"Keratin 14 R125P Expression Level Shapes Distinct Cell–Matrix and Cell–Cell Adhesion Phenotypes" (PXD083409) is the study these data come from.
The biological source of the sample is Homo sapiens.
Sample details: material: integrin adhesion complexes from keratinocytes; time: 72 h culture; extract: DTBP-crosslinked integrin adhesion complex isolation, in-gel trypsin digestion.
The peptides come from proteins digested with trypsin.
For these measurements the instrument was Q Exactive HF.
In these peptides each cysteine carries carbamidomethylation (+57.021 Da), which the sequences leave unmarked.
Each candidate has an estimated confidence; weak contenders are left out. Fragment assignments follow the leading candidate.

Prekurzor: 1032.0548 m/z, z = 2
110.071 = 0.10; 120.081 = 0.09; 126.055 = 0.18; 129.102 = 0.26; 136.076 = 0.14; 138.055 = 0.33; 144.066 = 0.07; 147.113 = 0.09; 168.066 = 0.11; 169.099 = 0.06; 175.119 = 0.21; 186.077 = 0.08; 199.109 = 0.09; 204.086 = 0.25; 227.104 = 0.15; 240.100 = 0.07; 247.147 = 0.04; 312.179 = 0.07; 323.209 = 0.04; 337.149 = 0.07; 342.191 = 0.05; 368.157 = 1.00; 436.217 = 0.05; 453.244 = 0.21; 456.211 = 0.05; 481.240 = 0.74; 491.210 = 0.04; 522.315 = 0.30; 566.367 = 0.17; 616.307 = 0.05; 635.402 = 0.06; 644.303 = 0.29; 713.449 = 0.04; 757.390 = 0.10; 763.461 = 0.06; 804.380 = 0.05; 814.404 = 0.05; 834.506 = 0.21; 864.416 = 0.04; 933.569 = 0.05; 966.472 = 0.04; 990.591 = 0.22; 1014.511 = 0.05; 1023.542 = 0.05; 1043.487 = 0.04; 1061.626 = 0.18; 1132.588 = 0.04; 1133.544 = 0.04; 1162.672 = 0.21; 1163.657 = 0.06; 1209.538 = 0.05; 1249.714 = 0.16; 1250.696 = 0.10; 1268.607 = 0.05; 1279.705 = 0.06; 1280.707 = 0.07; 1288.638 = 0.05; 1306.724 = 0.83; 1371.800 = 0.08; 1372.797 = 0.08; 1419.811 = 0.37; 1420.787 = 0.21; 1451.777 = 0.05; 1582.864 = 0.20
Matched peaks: y1 +R (175.12), y2 +H (312.18), y4 +PL (522.32), y5 +L (635.40), y6 +Q (763.46), y7 +A (834.51), y8 +V (933.57), y9 +G (990.59), y10 +A (1061.63), y11 +T (1162.67), y12 +S (1249.71), y13 +G (1306.72), y14 +I (1419.81), y15 +Y (1582.86), b2 +[-17.0265]-QQ (240.10), b3 +Q (368.16), b4 +L (481.24), b5 +Y (644.30), b6 +I (757.39), b7 +G (814.40), a4 (453.24), a5 (616.31), precursor-NH3 2+ (1023.54), immonium H (110.07), immonium Y (136.08)
Interpretation: [-17.0265]-QQQLYIGSTAGVAQLPLHR
Certainty: 99%
Molecular formula: C92H147N27O27
Calculated mass: 2062.0960 Da
Intensity explained: 63%
Organism: Homo sapiens
Residues whose order the peaks leave open: Q1-Q2, P16-L17